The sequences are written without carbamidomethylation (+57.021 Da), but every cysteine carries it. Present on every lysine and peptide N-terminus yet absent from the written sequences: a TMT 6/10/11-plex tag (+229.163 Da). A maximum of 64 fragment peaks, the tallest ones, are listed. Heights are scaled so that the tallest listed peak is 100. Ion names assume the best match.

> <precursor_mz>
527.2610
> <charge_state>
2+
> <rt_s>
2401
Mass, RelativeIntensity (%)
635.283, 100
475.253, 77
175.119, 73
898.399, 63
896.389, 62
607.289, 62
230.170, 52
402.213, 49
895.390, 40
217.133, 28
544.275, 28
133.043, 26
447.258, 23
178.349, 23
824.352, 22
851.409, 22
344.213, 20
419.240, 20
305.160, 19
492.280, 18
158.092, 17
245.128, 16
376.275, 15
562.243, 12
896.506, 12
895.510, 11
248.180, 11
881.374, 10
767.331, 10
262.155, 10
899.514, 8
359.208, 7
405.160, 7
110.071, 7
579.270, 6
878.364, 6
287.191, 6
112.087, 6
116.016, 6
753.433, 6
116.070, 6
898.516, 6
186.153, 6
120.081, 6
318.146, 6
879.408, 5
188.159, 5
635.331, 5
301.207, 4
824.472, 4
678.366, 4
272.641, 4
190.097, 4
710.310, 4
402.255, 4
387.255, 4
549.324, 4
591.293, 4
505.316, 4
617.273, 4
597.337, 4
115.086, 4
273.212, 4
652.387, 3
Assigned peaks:
* 175.119 = y1 +R
* 419.240 = y3 +PF
* 579.270 = y4 +C
* 710.310 = y5 +M
* 767.331 = y6 +G
* 287.191 = b1 +G
* 344.213 = b2 +G
* 475.253 = b3 +M
* 635.283 = b4 +C
* 879.408 = b6 +PF
* 158.092 = y1-NH3
* 305.160 = y2-NH3
* 402.213 = y3-NH3
* 562.243 = y4-NH3
* 617.273 = b4-H2O
* 447.258 = a3
* 607.289 = a4
* 851.409 = a6
* 217.133 = internal PF-CO
* 245.128 = internal PF
* 405.160 = internal CPF
* 112.087 = imm(R-NH3)
* 120.081 = imm(F)
* 133.043 = imm(C(cam))
* 230.170 = intact tag
Best match: GGMCPFR
P(correct): 0.99
Calculated mass: 1052.5098 Da; Mass error: -2.3 ppm; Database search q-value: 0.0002; Observed mass: 1052.507 Da

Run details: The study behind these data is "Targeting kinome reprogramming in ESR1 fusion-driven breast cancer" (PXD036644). Species listed for the study: Homo sapiens and Mus musculus. Sample details: material: patient-derived xenograft tumor; clinical group: ER-positive breast cancer; fraction: 04. Digestion: trypsin. Run on LTQ Orbitrap, fragmented with HCD.